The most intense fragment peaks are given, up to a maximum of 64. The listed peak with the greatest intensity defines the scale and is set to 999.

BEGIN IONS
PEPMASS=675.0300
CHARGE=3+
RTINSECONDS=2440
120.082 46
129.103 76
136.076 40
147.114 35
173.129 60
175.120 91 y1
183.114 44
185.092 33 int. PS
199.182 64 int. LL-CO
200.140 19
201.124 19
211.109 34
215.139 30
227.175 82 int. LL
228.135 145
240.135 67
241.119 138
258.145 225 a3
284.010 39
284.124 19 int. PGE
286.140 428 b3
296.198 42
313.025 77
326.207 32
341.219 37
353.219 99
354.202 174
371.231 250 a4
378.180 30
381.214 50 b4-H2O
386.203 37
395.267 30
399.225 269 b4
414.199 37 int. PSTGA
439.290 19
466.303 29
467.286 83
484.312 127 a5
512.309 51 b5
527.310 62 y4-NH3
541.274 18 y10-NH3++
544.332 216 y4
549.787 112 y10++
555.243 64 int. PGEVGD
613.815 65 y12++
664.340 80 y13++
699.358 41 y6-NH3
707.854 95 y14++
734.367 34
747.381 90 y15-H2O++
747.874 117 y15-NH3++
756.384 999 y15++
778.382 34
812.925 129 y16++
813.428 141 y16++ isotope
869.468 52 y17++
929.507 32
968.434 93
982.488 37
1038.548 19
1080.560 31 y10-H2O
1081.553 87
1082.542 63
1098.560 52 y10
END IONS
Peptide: N(+0.98)GLLLPSTGAPGEVGDNRVR, probability 0.90
PTMs: deamidation on N1 | Theoretical neutral mass: 2022.0494 Da | Error: +9.3 ppm | Share of listed intensity explained: 68% | Protein match: Fibroleukin (FGL2, Q14314) | Position in protein: 112-131 | Organism: Homo sapiens

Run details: The sample derives from Homo sapiens. Protein cleavage by trypsin. Fragmentation was done with HCD.